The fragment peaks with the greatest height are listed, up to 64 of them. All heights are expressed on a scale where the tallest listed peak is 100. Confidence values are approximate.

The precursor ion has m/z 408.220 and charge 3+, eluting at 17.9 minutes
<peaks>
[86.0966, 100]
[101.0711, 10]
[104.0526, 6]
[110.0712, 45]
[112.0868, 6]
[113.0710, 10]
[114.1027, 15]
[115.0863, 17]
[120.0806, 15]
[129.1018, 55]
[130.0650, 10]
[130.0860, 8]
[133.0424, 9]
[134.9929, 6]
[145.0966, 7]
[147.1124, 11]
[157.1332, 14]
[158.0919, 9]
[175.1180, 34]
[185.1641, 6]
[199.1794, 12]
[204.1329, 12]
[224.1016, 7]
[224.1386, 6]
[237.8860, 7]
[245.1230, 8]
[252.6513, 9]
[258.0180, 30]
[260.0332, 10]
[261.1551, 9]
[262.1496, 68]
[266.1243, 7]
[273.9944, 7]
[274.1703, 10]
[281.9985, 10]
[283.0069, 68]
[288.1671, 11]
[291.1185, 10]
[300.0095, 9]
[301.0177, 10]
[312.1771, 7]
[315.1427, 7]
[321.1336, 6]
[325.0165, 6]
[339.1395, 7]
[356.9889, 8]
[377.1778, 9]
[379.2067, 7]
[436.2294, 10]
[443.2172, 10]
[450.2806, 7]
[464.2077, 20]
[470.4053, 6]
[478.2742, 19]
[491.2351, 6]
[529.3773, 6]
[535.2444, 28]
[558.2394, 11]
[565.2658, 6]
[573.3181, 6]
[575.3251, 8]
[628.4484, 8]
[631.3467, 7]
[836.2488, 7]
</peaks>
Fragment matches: y_1 = 175.1180; y_2 = 262.1496; y_3 = 377.1778; y_4 = 464.2077; y_5 = 535.2444; b_5 = 478.2742; b_6 = 575.3251; b_6^2+ = 288.1671; y_1-NH3 = 158.0919; y_2-NH3 = 245.1230; a_2 = 185.1641; a_5 = 450.2806; internal-HGA = 266.1243; internal-LHGA = 379.2067; L/I immonium = 86.0966; H immonium = 110.0712; R-NH3 immonium = 112.0868
Top candidate: VLHGAPIASDSR
Est. probability: 99%
Molecular formula: C52H87N17O17 | Theoretical neutral mass: 1221.6466 Da | Protein's organism: Nitrospira moscoviensis | Neutral mass: 1221.638 Da | Order not fixed by the main ion series: V1-A5

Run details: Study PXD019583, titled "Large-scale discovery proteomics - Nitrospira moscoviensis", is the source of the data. The sample analysed here came from Nitrospira moscoviensis. Enzyme used for proteolysis: trypsin. Instrument | Q Exactive.